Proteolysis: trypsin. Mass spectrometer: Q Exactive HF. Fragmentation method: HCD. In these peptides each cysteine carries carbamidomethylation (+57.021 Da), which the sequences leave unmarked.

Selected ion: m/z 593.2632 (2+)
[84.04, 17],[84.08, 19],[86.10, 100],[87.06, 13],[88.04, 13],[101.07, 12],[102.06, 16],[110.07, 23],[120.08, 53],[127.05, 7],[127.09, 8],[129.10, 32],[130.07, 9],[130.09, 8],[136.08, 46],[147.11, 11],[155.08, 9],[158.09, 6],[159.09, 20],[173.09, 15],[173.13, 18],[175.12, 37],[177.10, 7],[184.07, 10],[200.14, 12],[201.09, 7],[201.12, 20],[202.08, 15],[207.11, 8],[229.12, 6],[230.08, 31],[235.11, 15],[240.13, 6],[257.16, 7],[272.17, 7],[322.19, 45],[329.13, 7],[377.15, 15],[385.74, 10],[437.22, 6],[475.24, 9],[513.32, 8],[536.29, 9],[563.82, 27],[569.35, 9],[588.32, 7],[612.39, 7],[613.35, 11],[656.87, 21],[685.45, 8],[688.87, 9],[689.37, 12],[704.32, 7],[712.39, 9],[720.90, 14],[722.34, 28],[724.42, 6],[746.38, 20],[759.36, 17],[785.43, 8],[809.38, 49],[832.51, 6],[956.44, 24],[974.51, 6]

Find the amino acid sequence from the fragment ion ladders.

A neutral mass of 1184.512 Da follows from the precursor at m/z 593.2632 with charge 2+.

Beginning at water plus a proton (19.018), read the y ions from the C-terminus:
y1 175.12: +156.10 = R
y2 322.19: +147.07 = F
y3 437.22: +115.03 = D
y4 536.29: +99.07 = V
y6 722.34: +186.05 = a gap that could be A + D, or E + G
y7 809.38: +87.04 = S
y8 956.44: +147.06 = F
The whole peptide (MH+) lies 229.08 above the last y ion, matching a gap that could be D + N

For the b series, read from the N-terminus and start from a proton (1.007):
b2 230.08: +229.07 = a gap that could be D + N
b3 377.15: +147.07 = F

Reading, N- to C-terminus: (229.07 Da)FS(186.05 Da)VDFR (unresolved stretches are given as masses).

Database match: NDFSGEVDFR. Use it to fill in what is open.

229.07 = ND (calculated 229.070)
186.05 = GE (calculated 186.064)
Its calculated mass is 1184.510 Da, and the precursor gives 1184.512.

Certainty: confident
Fragment matches: {"immonium F": 120.08, "y7": 809.38, "y2": 322.19, "y1": 175.12, "b2": 230.08, "y6": 722.34, "y8": 956.44, "immonium E-H2O": 84.04, "immonium E": 102.06, "b3": 377.15, "a2": 202.08, "a1": 87.06, "immonium D": 88.04, "y4": 536.29, "y1-NH3": 158.09, "y3": 437.22}